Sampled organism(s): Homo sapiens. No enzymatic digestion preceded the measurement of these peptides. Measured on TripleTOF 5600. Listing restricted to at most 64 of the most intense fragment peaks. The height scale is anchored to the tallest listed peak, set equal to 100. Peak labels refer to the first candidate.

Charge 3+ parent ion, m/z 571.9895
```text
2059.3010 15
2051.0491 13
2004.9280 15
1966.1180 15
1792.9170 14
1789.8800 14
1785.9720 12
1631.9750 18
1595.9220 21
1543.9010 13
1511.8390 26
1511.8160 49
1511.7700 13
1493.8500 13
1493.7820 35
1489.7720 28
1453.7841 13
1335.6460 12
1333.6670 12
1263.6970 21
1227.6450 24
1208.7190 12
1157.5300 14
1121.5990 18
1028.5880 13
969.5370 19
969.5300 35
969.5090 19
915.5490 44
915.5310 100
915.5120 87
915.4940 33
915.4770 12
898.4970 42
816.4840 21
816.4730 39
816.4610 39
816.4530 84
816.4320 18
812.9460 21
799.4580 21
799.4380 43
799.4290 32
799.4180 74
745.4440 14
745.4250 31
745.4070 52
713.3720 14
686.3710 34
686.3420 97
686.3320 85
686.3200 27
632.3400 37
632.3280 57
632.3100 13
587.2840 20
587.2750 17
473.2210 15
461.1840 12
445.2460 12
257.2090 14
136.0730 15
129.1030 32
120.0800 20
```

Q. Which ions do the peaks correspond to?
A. 587.28 b6, 632.34 y6, 686.34 b7, 745.43 y7, 799.43 b8, 812.95 b16++, 816.46 y8, 898.50 b9, 915.53 y9, 969.54 b10, 1493.78 b15-H2O, 1511.82 b15

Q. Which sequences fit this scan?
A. AGEKSNVIVALARDSLA
Confidence in the match: firm, 99%
Runners-up: none close

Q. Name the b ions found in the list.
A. b6, b7, b8, b9, b10, b15 and b16.